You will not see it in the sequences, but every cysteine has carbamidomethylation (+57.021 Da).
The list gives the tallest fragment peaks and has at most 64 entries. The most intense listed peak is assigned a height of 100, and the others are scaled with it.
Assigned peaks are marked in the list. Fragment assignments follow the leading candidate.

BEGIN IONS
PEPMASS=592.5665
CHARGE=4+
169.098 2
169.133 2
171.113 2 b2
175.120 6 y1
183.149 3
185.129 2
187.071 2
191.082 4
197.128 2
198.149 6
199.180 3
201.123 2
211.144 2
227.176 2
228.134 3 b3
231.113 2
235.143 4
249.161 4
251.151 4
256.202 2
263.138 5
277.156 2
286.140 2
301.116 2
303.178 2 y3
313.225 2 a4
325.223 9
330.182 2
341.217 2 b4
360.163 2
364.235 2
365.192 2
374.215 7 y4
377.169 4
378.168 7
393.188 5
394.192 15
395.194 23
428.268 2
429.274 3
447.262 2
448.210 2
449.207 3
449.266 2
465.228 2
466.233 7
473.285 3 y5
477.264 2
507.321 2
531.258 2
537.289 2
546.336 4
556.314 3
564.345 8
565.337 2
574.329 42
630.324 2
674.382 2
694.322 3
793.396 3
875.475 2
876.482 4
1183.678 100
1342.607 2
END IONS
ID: GLGLVATVECARPEAAADLVAGAR
Reliability: 90%
Formula: C100H171N31O33S
Calculated mass: 2366.2376 Da
Error: -0.3 ppm
Intensity explained: 8%
Bonds covered: 7 of 23
Protein: L-Lysine-8-amino-7-oxononanoate aminotransferase (bioK, A0ABY3ZE00)
Protein positions: 381-404

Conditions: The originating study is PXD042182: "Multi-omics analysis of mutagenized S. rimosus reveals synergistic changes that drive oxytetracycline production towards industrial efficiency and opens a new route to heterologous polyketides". Sample source (organism): Streptomyces rimosus subsp. rimosus. Experimental condition: material: cells. Proteins were subjected to digestion with trypsin. The mass spectrometer was Q Exactive HF. Fragment peaks have been charge-reduced to 1+ wherever their charge could be determined.